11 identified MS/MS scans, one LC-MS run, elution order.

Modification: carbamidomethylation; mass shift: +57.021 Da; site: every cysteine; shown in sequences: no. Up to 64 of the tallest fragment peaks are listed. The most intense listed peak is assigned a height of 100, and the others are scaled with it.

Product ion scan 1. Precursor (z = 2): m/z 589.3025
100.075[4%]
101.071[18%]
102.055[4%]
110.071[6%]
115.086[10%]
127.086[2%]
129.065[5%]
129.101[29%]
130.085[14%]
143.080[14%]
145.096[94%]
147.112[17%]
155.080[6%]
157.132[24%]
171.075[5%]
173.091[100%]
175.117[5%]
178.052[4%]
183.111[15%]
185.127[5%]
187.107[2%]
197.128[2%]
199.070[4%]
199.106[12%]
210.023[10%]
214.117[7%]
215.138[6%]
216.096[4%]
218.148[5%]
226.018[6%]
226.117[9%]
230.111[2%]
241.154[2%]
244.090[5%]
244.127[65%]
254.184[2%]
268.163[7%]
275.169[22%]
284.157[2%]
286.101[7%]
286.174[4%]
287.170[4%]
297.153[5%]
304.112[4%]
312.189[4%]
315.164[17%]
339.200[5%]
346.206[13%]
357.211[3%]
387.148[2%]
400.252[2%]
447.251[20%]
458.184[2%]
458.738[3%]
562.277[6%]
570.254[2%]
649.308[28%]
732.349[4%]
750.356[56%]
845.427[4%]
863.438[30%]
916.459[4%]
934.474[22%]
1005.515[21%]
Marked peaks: 147.112 y1 +K; 218.148 y2 +A; 275.169 y3 +G; 346.206 y4 +A; 447.251 y5 +T; 562.277 y6 +D; 649.308 y7 +S; 750.356 y8 +T; 863.438 y9 +L; 934.474 y10 +A; 1005.515 y11 +A; 173.091 b2 +TA; 244.127 b3 +A; 315.164 b4 +A; 129.101 y1-18; 130.085 y1-17; 732.349 y8-18; 845.427 y9-18; 916.459 y10-18; 458.738 y10-18^2; 155.080 b2-18; 226.117 b3-18; 297.153 b4-18; 145.096 a2; 287.170 a4; 101.071 AG-28 internal; 115.086 AA-28 internal; 129.065 AG internal; 143.080 AA internal; 157.132 AL-28 internal; 185.127 AL internal; 197.128 LT-18 internal; 214.117 AAA internal; 215.138 LT internal; 230.111 TAG internal; 268.163 ALT-18 internal; 286.101 TSD-18 internal; 286.174 ALT internal; 304.112 TSD internal; 357.211 AALT internal
Rank 1: TAAALTSDTAGAK (prob. 0.99)
Precursor error: -6.9 ppm
Source protein: Cytochrome biogenesis related protein (SCO4475, Q9F2R4)
Residues whose order the peaks leave open: T1-A2

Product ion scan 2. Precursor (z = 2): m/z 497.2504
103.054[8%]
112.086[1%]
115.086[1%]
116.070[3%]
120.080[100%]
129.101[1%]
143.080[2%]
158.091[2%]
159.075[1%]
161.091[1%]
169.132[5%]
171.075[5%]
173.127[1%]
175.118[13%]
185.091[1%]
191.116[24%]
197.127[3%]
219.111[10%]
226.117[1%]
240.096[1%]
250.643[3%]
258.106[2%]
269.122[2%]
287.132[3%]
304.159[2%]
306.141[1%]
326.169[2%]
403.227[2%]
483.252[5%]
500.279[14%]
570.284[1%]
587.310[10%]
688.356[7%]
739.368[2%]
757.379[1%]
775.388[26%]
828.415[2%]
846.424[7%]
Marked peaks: 175.118 y1 +R; 304.159 y2 +E; 403.227 y3 +V; 500.279 y4 +P; 250.643 y4^2; 587.310 y5 +S; 688.356 y6 +T; 775.388 y7 +S; 846.424 y8 +A; 219.111 b2 +FA; 306.141 b3 +S; 158.091 y1-17; 287.132 y2-17; 483.252 y4-17; 570.284 y5-17; 757.379 y7-18; 828.415 y8-18; 191.116 a2; 159.075 AS internal; 169.132 PV-28 internal; 185.091 SP internal; 197.127 PV internal; 326.169 PVE internal; 112.086 Imm-R-17; 120.080 Imm-F
Rank 1: FASTSPVER (prob. 0.99)
Precursor error: -6.5 ppm
Source protein: Trigger factor (tig, Q9F314)
Residues whose order the peaks leave open: none

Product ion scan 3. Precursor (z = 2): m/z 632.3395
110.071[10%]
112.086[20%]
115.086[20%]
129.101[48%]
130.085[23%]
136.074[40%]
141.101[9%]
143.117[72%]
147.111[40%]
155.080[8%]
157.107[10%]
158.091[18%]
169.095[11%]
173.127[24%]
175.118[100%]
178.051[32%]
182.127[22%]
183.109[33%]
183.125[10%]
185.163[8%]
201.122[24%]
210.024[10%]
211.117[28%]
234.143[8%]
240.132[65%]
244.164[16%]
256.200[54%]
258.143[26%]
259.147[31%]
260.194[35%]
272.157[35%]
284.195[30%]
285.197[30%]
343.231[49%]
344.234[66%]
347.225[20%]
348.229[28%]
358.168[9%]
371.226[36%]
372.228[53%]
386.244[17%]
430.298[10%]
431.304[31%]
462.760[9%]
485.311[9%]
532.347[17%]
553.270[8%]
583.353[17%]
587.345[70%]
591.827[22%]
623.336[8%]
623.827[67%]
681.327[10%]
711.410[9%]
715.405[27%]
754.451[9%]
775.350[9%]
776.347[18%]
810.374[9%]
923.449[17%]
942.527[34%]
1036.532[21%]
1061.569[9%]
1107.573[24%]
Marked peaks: 175.118 y1 +R; 553.270 y5; 681.327 y6 +Q; 810.374 y7 +E; 923.449 y8 +L; 1036.532 y9 +I; 1107.573 y10 +A; 583.353 b5; 711.410 b6 +Q; 157.107 y1-18; 158.091 y1-17; 211.117 b2-17; 623.336 precursor-18^2; 623.827 precursor-17^2; 112.086 Imm-R-17; 136.074 Imm-Y
Rank 1: RAILEQASGYR (prob. 0.99)
Precursor error: -6.9 ppm
Source protein: Large ribosomal subunit protein bL20 (rplT, O88058)
Residues whose order the peaks leave open: A7-Y10

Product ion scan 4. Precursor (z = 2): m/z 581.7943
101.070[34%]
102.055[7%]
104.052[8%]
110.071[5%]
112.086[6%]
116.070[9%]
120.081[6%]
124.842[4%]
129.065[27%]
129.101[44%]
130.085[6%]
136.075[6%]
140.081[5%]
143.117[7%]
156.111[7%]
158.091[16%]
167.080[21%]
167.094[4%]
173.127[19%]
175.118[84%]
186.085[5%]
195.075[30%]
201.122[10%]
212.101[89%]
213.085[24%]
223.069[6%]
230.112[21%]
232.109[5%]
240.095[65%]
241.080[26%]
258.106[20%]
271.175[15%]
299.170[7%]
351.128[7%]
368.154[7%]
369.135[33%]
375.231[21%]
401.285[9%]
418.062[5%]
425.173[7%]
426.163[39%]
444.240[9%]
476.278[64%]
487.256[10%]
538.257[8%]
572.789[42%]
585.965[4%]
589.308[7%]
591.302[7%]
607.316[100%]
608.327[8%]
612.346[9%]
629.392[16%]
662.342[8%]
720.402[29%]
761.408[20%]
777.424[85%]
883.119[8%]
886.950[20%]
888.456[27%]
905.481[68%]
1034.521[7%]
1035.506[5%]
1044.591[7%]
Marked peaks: 175.118 y1 +R; 375.231 y3 +SI; 476.278 y4 +T; 607.316 y5 +M; 720.402 y6 +L; 777.424 y7 +G; 905.481 y8 +Q; 1034.521 y9 +E; 258.106 b2 +QE; 158.091 y1-17; 271.175 y2-17; 589.308 y5-18; 888.456 y8-17; 444.240 y8-18^2; 240.095 b2-18; 241.080 b2-17; 368.154 b3-18; 369.135 b3-17; 425.173 b4-18; 426.163 b4-17; 538.257 b5-18; 101.070 a1; 230.112 a2; 572.789 precursor-18^2; 173.127 SI-28 internal; 186.085 QG internal; 201.122 SI internal; 299.170 QGL internal; 102.055 Imm-E; 104.052 Imm-M; 112.086 Imm-R-17
Rank 1: QEQGLMTSIR (prob. 0.99)
Precursor error: -6.2 ppm
Source protein: ATP synthase subunit alpha (atpA, Q9K4D5)
Residues whose order the peaks leave open: S8-I9

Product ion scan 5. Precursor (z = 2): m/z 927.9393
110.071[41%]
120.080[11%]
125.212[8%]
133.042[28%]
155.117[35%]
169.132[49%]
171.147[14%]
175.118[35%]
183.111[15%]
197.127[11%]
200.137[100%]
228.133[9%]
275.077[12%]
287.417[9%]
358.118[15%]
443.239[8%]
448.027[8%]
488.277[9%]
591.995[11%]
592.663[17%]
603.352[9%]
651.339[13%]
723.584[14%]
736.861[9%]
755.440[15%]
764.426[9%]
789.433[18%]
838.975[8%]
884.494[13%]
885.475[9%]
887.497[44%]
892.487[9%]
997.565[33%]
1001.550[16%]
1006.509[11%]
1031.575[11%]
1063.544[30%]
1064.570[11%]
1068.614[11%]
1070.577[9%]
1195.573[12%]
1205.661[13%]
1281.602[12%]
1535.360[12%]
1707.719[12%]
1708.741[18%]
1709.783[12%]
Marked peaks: 175.118 y1 +R; 488.277 y4 +ALE; 651.339 y5 +Y; 764.426 y6 +I; 892.487 y7 +Q; 1006.509 y8 +N; 1063.544 y9 +G; 1281.602 y11 +SM; 171.147 a2; 133.042 Imm-C(cam)
Rank 1: VVCGGTSMGNQIYALER (prob. 0.90)
Precursor error: -6.7 ppm
Source protein: ATP-dependent RNA helicase (SCO4096, Q9RKJ0)
Residues whose order the peaks leave open: V1-T6, S7-M8, A14-E16

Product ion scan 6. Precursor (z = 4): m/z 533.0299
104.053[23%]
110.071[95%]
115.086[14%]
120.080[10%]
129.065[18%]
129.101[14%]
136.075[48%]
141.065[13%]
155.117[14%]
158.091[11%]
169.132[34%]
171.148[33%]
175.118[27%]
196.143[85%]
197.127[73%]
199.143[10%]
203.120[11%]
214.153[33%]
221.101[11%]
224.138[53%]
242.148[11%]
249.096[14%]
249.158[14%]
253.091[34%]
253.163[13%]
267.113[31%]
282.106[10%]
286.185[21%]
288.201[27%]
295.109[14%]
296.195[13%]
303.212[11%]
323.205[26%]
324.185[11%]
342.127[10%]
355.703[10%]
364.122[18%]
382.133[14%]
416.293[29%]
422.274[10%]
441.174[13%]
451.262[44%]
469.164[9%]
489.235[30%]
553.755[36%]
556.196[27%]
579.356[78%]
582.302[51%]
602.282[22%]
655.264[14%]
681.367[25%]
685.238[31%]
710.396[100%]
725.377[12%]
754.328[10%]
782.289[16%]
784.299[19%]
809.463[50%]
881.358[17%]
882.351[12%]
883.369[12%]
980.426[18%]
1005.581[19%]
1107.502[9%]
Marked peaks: 303.212 y2 +RK; 416.293 y3 +L; 579.356 y4 +Y; 710.396 y5 +M; 355.703 y5^2; 809.463 y6 +V; 1005.581 y8 +PV; 242.148 b2 +QL; 129.101 y1-18; 286.185 y2-17; 224.138 b2-18; 323.205 b3-18; 324.185 b3-17; 422.274 b4-18; 725.377 b7-18; 489.235 b9-18^2; 553.755 b10-18^2; 602.282 b11-18^2; 214.153 a2; 169.132 PV-28 internal; 171.148 VV-28 internal; 197.127 PV internal; 199.143 VV internal; 253.091 HD internal; 267.113 MY-28 internal; 295.109 MY internal; 296.195 PVV internal; 342.127 DEP internal; 364.122 EHD-18 internal; 382.133 EHD internal; 469.164 SEHD internal; 104.053 Imm-M; 110.071 Imm-H; 136.075 Imm-Y
Rank 1: QLVVSSEHDEPVVMYLRK (prob. 0.90)
Precursor error: -3.8 ppm
Source protein: DNA-directed RNA polymerase subunit alpha (rpoA, P60312)
Residues whose order the peaks leave open: Q1-L2, V3-E10, P11-V12, R17-K18

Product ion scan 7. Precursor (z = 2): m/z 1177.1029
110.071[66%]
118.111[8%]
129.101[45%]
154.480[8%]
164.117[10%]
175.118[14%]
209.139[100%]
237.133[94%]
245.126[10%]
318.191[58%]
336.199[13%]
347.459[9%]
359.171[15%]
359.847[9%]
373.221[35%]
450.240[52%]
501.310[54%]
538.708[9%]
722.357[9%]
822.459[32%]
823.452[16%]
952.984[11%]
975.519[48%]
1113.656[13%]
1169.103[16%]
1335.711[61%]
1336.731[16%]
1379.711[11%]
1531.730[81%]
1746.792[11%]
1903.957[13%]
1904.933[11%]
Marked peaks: 175.118 y1 +R; 501.310 y4 +QVV; 975.519 y8; 1531.730 y13; 1903.957 y16 +PFK; 237.133 b2 +HV; 336.199 b3 +V; 450.240 b4 +N; 822.459 b7 +PFK; 318.191 b3-18; 209.139 a2; 245.126 PF internal; 359.171 NPF internal; 373.221 PFK internal; 110.071 Imm-H
Rank 1: HVVNPFKPSWGEPYVDQVVR (prob. 0.90)
Precursor error: -4.4 ppm
Source protein: Phosphoglycerate mutase (SCO4470, Q9F2R9)
Residues whose order the peaks leave open: H1-V2, P5-K7, P8-E12, P13-D16, Q17-V19

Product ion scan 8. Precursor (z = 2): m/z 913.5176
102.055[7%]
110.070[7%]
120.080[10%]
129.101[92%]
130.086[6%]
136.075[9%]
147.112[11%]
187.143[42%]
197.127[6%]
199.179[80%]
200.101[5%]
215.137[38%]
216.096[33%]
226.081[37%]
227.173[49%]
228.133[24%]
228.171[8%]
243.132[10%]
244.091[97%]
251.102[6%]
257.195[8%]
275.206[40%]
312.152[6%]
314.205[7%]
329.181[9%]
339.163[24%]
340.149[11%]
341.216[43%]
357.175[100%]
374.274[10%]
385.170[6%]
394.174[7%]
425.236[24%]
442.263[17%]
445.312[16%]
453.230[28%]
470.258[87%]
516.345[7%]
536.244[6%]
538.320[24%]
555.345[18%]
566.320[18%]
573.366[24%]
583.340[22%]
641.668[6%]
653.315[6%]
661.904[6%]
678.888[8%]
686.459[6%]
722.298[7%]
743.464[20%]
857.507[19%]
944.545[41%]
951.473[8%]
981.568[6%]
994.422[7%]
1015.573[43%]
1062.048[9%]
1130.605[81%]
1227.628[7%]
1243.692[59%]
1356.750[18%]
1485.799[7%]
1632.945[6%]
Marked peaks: 147.112 y1 +K; 275.206 y2 +K; 374.274 y3 +V; 445.312 y4 +A; 516.345 y5 +A; 573.366 y6 +G; 743.464 y8 +GL; 857.507 y9 +N; 944.545 y10 +S; 1015.573 y11 +A; 1130.605 y12 +D; 1243.692 y13 +L; 678.888 y14^2 +L; 1485.799 y15 +E; 227.173 b2 +LL; 341.216 b3 +N; 470.258 b4 +E; 583.340 b5 +L; 129.101 y1-18; 130.086 y1-17; 257.195 y2-18; 453.230 b4-17; 566.320 b5-17; 199.179 a2; 442.263 a4; 555.345 a5; 200.101 GAA internal; 215.137 EL-28 internal; 216.096 NE-28 internal; 226.081 NE-18 internal; 228.133 LN internal; 243.132 EL internal; 244.091 NE internal; 339.163 LNE-18 internal; 357.175 LNE internal; 102.055 Imm-E
Rank 1: LLNELLDASNGLGAAVKK (prob. 0.99)
Precursor error: -5.6 ppm
Source protein: Small ribosomal subunit protein uS7 (rspG, Q9L0K4)
Residues whose order the peaks leave open: G11-L12

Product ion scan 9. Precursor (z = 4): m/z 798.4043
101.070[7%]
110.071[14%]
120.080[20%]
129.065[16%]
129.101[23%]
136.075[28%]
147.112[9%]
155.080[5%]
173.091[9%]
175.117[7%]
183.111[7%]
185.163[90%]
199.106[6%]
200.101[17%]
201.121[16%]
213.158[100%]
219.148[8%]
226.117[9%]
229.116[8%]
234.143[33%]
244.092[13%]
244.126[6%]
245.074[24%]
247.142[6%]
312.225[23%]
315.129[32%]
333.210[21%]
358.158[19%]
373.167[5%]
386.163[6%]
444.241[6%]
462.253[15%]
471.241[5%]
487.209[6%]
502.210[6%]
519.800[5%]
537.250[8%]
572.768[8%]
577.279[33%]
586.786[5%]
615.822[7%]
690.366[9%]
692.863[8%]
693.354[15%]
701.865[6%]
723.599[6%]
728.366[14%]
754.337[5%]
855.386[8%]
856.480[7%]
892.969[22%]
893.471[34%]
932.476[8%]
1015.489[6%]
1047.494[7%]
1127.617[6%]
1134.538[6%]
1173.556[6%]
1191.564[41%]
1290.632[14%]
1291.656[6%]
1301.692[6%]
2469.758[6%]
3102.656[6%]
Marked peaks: 147.112 y1 +K; 234.143 y2 +S; 333.210 y3 +V; 462.253 y4 +E; 577.279 y5 +D; 690.366 y6 +I; 1134.538 y10; 1191.564 y11 +G; 1290.632 y12 +V; 213.158 b2 +VL; 312.225 b3 +V; 615.822 b12^2; 701.865 b14^2 +AT; 129.101 y1-18; 444.241 y4-18; 1173.556 y11-18; 692.863 b14-18^2; 693.354 b14-17^2; 185.163 a2; 101.070 AG-28 internal; 129.065 AG internal; 155.080 AT-18 internal; 173.091 AT internal; 200.101 AAG internal; 201.121 DI-28 internal; 219.148 VF-28 internal; 226.117 AAT-18 internal; 229.116 DI internal; 244.092 GAD internal; 244.126 AAT internal; 245.074 DE internal; 247.142 VF internal; 315.129 AGAD internal; 358.158 DEL internal; 373.167 EAAT internal; 471.241 DELI internal; 120.080 Imm-F
Rank 1: VLVFATGDRAEAATAAGADIVGSDELIDEVSK (prob. 0.90)
Precursor error: -5.0 ppm
Source protein: Large ribosomal subunit protein uL1 (rplA, P48950)
Residues whose order the peaks leave open: V1-L2, F4-A12, A13-T14, A15-I20, S23-L26

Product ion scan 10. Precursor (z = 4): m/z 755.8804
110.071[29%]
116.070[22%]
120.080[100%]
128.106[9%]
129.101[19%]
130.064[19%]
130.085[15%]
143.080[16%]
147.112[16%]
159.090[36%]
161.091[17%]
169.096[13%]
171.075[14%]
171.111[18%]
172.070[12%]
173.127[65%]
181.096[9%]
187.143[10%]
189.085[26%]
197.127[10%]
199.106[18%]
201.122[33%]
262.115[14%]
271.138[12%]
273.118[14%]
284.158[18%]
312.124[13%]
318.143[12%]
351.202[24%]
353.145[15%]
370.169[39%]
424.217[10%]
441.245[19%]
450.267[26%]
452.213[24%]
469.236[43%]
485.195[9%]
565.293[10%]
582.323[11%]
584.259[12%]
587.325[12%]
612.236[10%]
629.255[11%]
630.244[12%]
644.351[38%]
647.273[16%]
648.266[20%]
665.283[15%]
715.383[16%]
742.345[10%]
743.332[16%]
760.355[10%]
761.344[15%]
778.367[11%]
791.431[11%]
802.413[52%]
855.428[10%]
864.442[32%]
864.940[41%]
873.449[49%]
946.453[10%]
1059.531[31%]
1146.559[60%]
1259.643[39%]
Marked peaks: 147.112 y1 +K; 351.202 y3 +GF; 450.267 y4 +V; 587.325 y5 +H; 644.351 y6 +G; 715.383 y7 +A; 802.413 y8 +S; 873.449 y9 +A; 1059.531 y10 +W; 1146.559 y11 +S; 1259.643 y12 +I; 864.442 y17^2; 189.085 b2 +ST; 665.283 b6; 778.367 b7 +I; 129.101 y1-18; 130.085 y1-17; 855.428 y17-18^2; 171.075 b2-18; 318.143 b3-18; 647.273 b6-18; 760.355 b7-18; 761.344 b7-17; 946.453 b9-18; 161.091 a2; 171.111 PT-28 internal; 172.070 GN internal; 173.127 SI-28 internal; 181.096 PT-18 internal; 199.106 PT internal; 201.122 SI internal; 262.115 FN internal; 271.138 GNV internal; 273.118 TGN internal; 370.169 PTGN internal; 469.236 PTGNV internal; 582.323 PTGNVI internal; 110.071 Imm-H; 120.080 Imm-F; 159.090 Imm-W; 864.940 y17^2 13C
Rank 1: STFNNTIVSITDPTGNVISWASAGHVGFK (prob. 0.99)
Precursor error: -3.8 ppm
Source protein: Small ribosomal subunit protein uS11 (rpsK, P72403)
Residues whose order the peaks leave open: S1-T2, F3-T6, V8-D12, P13-V17, G27-F28

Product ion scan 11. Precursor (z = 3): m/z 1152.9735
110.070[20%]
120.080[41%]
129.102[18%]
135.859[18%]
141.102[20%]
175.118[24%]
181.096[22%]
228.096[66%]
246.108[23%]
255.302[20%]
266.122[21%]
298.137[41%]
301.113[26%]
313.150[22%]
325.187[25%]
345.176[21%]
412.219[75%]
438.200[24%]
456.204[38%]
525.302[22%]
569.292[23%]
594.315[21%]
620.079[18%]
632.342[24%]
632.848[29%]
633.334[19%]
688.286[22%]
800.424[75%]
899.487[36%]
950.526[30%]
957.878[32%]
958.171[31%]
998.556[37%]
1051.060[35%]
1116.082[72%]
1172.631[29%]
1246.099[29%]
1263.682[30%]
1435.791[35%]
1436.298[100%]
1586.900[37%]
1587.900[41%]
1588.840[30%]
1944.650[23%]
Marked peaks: 175.118 y1 +R; 800.424 y8; 899.487 y9 +V; 998.556 y10 +V; 1263.682 y12 +HQ; 632.342 y12^2; 1586.900 y15 +PLI; 1435.791 y27^2; 246.108 b3 +TGS; 345.176 b4 +V; 228.096 b3-18; 456.204 b5-18; 569.292 b6-18; 298.137 PAE internal; 110.070 Imm-H; 120.080 Imm-F; 632.848 y12^2 13C; 1436.298 y27^2 13C; 1587.900 y15 13C
Rank 1: TGSVELPAEIFGVEKISIPLIHQVVVAQNAAAR (prob. 0.90)
Precursor error: -4.4 ppm
Source protein: Large ribosomal subunit protein uL4 (rplD, Q9L0D9)
Residues whose order the peaks leave open: T1-S3, E5-L6, P7-I18, P19-I21, H22-Q23, V26-A32

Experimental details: Biological source: Streptomyces coelicolor A3(2). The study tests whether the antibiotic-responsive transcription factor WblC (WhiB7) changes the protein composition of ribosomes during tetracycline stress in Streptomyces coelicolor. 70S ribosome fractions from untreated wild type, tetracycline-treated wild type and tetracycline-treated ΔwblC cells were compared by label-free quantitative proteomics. Sample details: strain: A3(2); material: 70S ribosome fraction; genotype: wild type; treatment: untreated. Proteins were cut into peptides with trypsin. MS2 spectra: HCD, acquired on Q Exactive.